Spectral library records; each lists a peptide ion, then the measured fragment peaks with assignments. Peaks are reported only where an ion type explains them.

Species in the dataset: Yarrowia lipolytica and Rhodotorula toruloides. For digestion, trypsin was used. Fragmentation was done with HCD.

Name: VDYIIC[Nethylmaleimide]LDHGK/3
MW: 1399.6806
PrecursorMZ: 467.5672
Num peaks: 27
110.070 7 imm. H
129.102 3 y1-H2O
136.075 40 imm. Y
187.106 17 a2
199.179 10 int. II-CO
204.134 4 y2
215.101 21 b2
227.174 3 int. II
249.158 33 int. YI-CO
251.102 33 int. DY-CO
277.153 14 int. YI
279.097 29 int. DY
341.192 21 y3
378.165 8 b3
392.179 12 int. DYI
399.183 4 y6++
455.725 14 y7++
456.220 7 y4
512.267 11 y8++
569.303 16 y5
593.800 10 y9++
642.311 5 y10-H2O++
651.313 13 y10++
779.354 5 y6-H2O
797.360 76 y6
910.445 100 y7
1023.529 23 y8
Confidence in the match: 0.99